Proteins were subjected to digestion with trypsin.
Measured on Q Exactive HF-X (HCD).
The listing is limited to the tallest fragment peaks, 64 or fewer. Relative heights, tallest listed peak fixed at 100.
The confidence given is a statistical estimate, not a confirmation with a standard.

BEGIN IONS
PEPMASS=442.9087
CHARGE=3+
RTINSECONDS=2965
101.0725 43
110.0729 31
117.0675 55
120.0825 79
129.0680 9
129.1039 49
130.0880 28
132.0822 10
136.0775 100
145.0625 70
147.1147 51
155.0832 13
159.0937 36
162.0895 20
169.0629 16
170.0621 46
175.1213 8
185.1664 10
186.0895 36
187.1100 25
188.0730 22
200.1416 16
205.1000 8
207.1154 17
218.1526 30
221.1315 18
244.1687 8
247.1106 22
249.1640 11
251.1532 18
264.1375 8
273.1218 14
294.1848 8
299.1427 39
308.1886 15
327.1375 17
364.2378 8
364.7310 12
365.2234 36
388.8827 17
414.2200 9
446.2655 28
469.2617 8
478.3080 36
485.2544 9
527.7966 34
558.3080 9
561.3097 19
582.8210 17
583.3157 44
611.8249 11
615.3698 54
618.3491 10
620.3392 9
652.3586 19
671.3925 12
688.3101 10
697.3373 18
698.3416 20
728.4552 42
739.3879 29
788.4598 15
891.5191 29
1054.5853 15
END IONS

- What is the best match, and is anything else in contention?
  SGQYYLHLFAK (prob. 90%)

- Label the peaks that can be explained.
  136.0775: Y immonium
120.0825: F immonium
145.0625: b2
117.0675: a2
615.3698: y5
147.1147: y1
129.1039: y1-18
583.3157: y9-17^2+
101.0725: Q immonium
728.4552: y6
299.1427: internal YY-28
365.2234: y3
478.3080: y4
186.0895: internal GQ
527.7966: y8^2+
110.0729: H immonium
218.1526: y2
891.5191: y7
130.0880: y1-17
446.2655: y7^2+
251.1532: internal LH
327.1375: internal YY
200.1416: y2-18
1054.5853: y8
308.1886: y5^2+
273.1218: b3
364.7310: y6^2+
611.8249: y10-17^2+
620.3392: y10^2+
414.2200: internal YLH
469.2617: internal HLFA
364.2378: internal LHL